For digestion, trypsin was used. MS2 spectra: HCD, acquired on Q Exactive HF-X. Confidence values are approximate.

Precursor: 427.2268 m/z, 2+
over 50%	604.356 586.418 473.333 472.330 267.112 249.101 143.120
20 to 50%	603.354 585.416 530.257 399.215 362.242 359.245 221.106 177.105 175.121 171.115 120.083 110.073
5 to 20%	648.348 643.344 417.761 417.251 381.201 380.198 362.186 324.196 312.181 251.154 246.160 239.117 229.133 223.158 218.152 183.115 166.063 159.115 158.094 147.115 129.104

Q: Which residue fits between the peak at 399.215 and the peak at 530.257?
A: Between the peaks lies a gap of 131.042, matching methionine (M), for which the residue mass is 131.040.

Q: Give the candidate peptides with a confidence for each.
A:
- (pyro)-QVIMSHR (confidence 0.99)

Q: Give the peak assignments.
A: 110.07 [Imm-H] | 158.09 [y1-NH3] | 175.12 [y1] | 183.12 [a2] | 312.18 [y2] | 324.20 [b3] | 381.20 [y3-H2O] | 399.22 [y3] | 530.26 [y4] | 643.34 [y5]
Probable co-eluting peptide: EHILLAR (2+), giving 246.16 [y2] | 267.11 [b2] | 359.25 [y3] | 380.20 [b3] | 472.33 [y4] | 585.42 [y5]